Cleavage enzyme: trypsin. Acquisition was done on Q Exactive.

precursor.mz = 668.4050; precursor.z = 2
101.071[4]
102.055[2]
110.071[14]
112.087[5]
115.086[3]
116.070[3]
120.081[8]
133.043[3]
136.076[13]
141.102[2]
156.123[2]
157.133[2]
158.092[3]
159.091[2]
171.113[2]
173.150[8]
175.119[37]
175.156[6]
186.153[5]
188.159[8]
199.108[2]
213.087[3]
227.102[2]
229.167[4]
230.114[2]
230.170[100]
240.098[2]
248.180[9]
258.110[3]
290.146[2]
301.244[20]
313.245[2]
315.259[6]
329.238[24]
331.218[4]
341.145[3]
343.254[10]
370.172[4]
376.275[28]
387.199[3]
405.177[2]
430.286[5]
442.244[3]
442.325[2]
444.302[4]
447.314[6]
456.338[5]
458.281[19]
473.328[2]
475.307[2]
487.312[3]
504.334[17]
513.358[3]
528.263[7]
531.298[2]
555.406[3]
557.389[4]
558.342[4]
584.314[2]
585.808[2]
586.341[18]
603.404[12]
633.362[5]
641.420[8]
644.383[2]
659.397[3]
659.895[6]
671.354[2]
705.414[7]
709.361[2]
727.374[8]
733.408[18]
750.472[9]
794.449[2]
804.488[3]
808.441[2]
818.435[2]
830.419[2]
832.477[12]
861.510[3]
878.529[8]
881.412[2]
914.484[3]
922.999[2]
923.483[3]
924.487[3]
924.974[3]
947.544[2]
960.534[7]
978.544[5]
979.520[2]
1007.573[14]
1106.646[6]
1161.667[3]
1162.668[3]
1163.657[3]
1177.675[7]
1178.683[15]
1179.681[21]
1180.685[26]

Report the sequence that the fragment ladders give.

With m/z 668.4050 and charge 2+, the precursor has a neutral mass of 1334.795 Da.

Start at 19.018 (water plus a proton) and follow the y series from the C-terminus:
y1 376.275: +357.257 = K(+229.16)
y2 504.334: +128.059 = Q
y3 603.404: +99.070 = V
y4 750.472: +147.068 = F
y5 878.529: +128.057 = Q
y6 1007.573: +129.044 = E
Remaining mass between the last y ion and MH+: 328.23 = V with the terminal +229.16

Stepping through the b ions from the N-terminus, beginning from a proton (1.007):
b1 329.238: +328.231 = V with the terminal +229.16
b2 458.281: +129.043 = E
b3 586.341: +128.060 = Q
b4 733.408: +147.067 = F
b5 832.477: +99.069 = V
b6 960.534: +128.057 = Q
From the last b ion up to MH+ less water: 357.26 = K(+229.16)

The peptide in the match is (tmt)-VEQFVQK(tmt), at 1334.796 Da by calculation.

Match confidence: confident, 99%
Interpreted peaks:
376.28: y1 +K(tmt)
504.33: y2 +Q
603.40: y3 +V
750.47: y4 +F
878.53: y5 +Q
1007.57: y6 +E
329.24: b1 +(tmt)-V
458.28: b2 +E
586.34: b3 +Q
733.41: b4 +F
832.48: b5 +V
960.53: b6 +Q
487.31: y2-NH3
861.51: y5-NH3
301.24: a1
430.29: a2
558.34: a3
705.41: a4
659.40: p-H2O^2+
659.90: p-NH3^2+
405.18: internal-EQF
101.07: Imm-Q
102.06: Imm-E
120.08: Imm-F
230.17: intact tag